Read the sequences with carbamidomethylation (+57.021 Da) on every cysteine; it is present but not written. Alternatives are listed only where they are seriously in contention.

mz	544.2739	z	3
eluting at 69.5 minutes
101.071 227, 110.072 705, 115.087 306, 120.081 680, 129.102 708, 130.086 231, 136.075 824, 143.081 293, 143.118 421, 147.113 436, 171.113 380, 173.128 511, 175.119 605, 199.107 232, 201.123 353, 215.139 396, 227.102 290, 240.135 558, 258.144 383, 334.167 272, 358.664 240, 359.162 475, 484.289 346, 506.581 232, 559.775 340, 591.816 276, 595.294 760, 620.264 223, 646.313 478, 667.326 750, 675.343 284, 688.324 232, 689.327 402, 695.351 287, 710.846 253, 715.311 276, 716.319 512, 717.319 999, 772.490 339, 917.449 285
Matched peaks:
175.119 y1
667.326 y6
334.167 y6²⁺
646.313 y11²⁺
710.846 y12²⁺
506.581 y13³⁺
110.072 imm H
Putative IDs:
* LPEWLSTHPSHGNR [0.90]
Mods: none; Formula: C72H107N23O21; Calculated mass: 1629.8012 Da; Intensity explained: 20%; Backbone bonds with an ion: 5 of 13; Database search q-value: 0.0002; Measured neutral mass: 1629.800 Da; Order not shown by the fragments: W4-H8, P9-N13

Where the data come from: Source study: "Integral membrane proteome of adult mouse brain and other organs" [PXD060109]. The sample was taken from Mus musculus. Sample details: genotype: wild type; material: heart; extract: integral membrane fraction (carbonate-extracted); time: adult. Digestion protease: trypsin.